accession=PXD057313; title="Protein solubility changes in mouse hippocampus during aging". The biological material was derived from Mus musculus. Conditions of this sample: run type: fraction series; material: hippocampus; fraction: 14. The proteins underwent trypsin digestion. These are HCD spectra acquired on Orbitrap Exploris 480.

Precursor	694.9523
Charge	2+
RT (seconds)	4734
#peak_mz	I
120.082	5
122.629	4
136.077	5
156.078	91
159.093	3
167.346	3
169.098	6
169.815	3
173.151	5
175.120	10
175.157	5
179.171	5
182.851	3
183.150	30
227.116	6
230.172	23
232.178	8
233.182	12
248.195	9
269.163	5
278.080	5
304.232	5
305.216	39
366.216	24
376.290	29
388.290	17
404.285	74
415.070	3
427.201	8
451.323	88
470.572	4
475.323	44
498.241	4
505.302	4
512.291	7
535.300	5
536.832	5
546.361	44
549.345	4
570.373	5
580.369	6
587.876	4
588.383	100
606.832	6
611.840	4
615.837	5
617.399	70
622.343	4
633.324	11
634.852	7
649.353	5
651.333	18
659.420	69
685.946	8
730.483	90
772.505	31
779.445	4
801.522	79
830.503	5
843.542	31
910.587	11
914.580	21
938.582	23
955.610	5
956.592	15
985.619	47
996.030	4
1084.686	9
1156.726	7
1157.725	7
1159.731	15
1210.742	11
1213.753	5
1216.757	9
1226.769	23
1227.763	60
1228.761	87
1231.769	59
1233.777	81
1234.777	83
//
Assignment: (tmtpro)-QIAIAHK(tmtpro)
Conf.: 0.40
Close rivals: (tmtpro)-QIAAIHK(tmtpro) (0.10)
The peaks leave doubt about the order of one residue pair.
Precursor neutral mass: 1387.890 Da
Peak annotations for the first candidate: 305.22 intact tag, 451.32 y1+, 546.36 b2+, 570.37 y2-H2O+, 588.38 y2+, 617.40 b3+, 659.42 y3+, 685.95 parent-H2O++, 730.48 b4+, 772.51 y4+, 801.52 b5+, 843.54 y5+, 910.59 a6+, 938.58 b6+